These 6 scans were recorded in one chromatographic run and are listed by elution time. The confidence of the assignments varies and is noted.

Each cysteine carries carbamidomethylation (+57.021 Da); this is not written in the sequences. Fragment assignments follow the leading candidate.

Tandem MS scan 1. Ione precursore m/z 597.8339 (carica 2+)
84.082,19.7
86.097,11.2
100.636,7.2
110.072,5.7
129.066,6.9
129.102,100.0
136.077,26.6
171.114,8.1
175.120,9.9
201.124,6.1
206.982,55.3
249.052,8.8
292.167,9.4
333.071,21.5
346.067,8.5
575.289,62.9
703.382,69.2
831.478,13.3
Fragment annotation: 703.38 (y7) | 575.29 (y6) | 136.08 (immonium Y) | 84.08 (immonium K-17) | 831.48 (y8) | 86.10 (immonium L/I) | 175.12 (y1) | 292.17 (int YK) | 129.07 (int GA) | 201.12 (b2)
Best match: ISYKKGAASNR (almost certain)
Neutral mass: 1193.653 Da

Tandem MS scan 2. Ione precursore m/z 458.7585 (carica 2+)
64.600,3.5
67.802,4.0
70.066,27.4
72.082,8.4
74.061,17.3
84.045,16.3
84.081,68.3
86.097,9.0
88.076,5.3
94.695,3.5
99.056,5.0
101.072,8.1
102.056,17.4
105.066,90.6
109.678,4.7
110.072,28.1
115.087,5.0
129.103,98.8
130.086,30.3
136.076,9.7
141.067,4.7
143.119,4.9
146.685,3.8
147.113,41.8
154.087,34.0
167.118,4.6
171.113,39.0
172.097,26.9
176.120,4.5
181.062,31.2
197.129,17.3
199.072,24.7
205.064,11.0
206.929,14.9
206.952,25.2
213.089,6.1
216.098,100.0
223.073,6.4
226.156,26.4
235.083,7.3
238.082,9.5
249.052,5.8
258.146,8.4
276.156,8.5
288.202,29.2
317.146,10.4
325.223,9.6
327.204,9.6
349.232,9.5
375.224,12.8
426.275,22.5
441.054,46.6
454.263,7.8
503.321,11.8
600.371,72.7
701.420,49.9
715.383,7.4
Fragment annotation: 216.10 (b2) | 129.10 (y1-18) | 600.37 (y5) | 84.08 (immonium K-17) | 701.42 (y6) | 147.11 (y1) | 130.09 (y1-17) | 70.07 (immonium P) | 199.07 (b2-17) | 426.28 (int TPKV) | 102.06 (immonium E) | 74.06 (immonium T) | 84.05 (immonium E-18) | 375.22 (y3) | 503.32 (y4) | 317.15 (b3) | 327.20 (int TPK) | 325.22 (int PKV) | 276.16 (y2) | 72.08 (immonium V) | 258.15 (y2-18) | 101.07 (immonium Q) | 454.26 (int PKVE)
Best match: SQTPKVEK (almost certain)
Taxon: Saccharomyces cerevisiae; Neutral mass: 915.502 Da

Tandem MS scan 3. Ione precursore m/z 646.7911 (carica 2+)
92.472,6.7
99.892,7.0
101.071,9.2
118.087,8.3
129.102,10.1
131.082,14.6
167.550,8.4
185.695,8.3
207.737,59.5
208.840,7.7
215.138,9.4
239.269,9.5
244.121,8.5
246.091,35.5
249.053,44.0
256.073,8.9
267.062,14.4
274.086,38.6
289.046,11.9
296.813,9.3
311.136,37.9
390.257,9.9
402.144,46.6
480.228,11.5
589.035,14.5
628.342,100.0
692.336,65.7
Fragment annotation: none made
Best match: no reliable match
Neutral mass: 1291.568 Da

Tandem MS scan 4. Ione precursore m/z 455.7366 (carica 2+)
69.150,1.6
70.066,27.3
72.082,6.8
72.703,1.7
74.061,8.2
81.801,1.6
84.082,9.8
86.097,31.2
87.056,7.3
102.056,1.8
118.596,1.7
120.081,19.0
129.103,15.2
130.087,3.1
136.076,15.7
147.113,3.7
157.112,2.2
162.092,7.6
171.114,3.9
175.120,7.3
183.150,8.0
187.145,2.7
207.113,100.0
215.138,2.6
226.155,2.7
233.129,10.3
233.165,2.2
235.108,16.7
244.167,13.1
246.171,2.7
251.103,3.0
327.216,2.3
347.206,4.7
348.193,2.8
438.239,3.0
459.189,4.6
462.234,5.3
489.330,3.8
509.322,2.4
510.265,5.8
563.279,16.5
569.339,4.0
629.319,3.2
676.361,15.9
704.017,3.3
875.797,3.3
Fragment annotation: 207.11 (a2) | 86.10 (immonium L/I) | 120.08 (immonium F) | 235.11 (b2) | 563.28 (b5) | 676.36 (y6) | 129.10 (y1-18) | 84.08 (immonium K-17) | 74.06 (immonium T) | 87.06 (immonium N) | 462.23 (y4) | 147.11 (y1) | 130.09 (y1-17) | 348.19 (b3) | 187.15 (int LT-28) | 215.14 (int LT)
Best match: SFLTNNSK (highly likely)
Taxon: Saccharomyces cerevisiae; Neutral mass: 909.459 Da

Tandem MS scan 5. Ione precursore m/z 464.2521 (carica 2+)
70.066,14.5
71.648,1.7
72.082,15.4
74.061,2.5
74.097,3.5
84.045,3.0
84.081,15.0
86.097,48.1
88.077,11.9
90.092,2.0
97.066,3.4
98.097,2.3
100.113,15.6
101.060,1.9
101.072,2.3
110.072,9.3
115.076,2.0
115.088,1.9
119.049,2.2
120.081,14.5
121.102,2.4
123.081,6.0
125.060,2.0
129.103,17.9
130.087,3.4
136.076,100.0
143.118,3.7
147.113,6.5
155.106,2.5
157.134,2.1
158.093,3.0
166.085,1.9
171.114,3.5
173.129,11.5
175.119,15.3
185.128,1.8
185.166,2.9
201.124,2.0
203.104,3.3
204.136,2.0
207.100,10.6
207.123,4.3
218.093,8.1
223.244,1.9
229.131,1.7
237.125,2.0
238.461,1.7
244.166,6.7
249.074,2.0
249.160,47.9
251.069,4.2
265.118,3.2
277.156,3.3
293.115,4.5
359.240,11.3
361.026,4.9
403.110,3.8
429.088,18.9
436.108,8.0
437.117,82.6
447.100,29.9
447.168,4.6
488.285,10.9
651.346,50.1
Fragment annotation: 136.08 (immonium Y) | 651.35 (y5) | 86.10 (immonium L/I) | 249.16 (a2) | 175.12 (y1) | 359.24 (y3) | 488.29 (y4) | 293.12 (int YE) | 277.16 (b2) | 265.12 (int YE-28) | 84.05 (immonium E-18) | 158.09 (y1-17) | 157.13 (int IA-28) | 185.13 (int IA) | 229.13 (y2-17)
Best match: YLYEIAR (less likely)
Neutral mass: 926.490 Da

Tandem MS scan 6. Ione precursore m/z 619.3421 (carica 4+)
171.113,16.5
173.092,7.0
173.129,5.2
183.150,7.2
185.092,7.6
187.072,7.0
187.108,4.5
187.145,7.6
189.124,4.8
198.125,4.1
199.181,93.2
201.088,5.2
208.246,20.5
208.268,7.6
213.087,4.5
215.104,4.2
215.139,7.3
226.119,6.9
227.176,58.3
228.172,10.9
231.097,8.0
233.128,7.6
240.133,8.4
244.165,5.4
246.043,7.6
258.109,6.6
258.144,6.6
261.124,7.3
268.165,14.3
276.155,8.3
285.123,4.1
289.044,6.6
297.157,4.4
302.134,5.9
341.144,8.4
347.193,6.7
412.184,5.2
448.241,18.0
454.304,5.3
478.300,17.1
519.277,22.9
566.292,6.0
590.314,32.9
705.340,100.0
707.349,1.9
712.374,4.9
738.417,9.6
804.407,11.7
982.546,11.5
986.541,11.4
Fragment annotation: 705.34 (y7) | 199.18 (a2) | 227.18 (b2) | 590.31 (y6) | 519.28 (y5) | 448.24 (y4) | 171.11 (int AV) | 804.41 (y8) | 276.16 (y2) | 231.10 (int ET) | 187.15 (int TL-28) | 215.14 (int TL) | 187.07 (int GE) | 173.09 (int AT) | 347.19 (y3) | 258.11 (int DAA) | 258.14 (y2-18) | 302.13 (int TEA) | 454.30 (b4) | 201.09 (int EA) | 712.37 (y21^3+) | 187.11 (int VD-28) | 213.09 (int ET-18) | 215.10 (int VD)
Best match: LILNGKTLKGETTTEAVDAATAEK (highly likely)
Taxon: Streptococcus sp.; Neutral mass: 2473.339 Da

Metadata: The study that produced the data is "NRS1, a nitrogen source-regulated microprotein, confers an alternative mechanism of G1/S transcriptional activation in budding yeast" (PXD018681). The sample was prepared from Saccharomyces cerevisiae. The study characterizes NRS1 (YLR053c), a nitrogen-regulated microprotein that activates G1/S transcription in budding yeast. Anti-MYC immunoprecipitation followed by mass spectrometry compared an endogenously tagged Nrs1-13MYC strain with an untagged control strain to identify Nrs1 interaction partners. Freezer-mill lysis, anti-MYC immunoprecipitation on protein G Sepharose, SDS-PAGE whole-lane excision, in-gel trypsin digestion; C18 nanoLC (56-min gradient) on Q Exactive HF, top-15 data-dependent HCD. Conditions of this sample: strain: S288C (BY4741); material: cells; extract: anti-MYC immunoprecipitate. Cleaved with trypsin. Instrument | Q Exactive HF.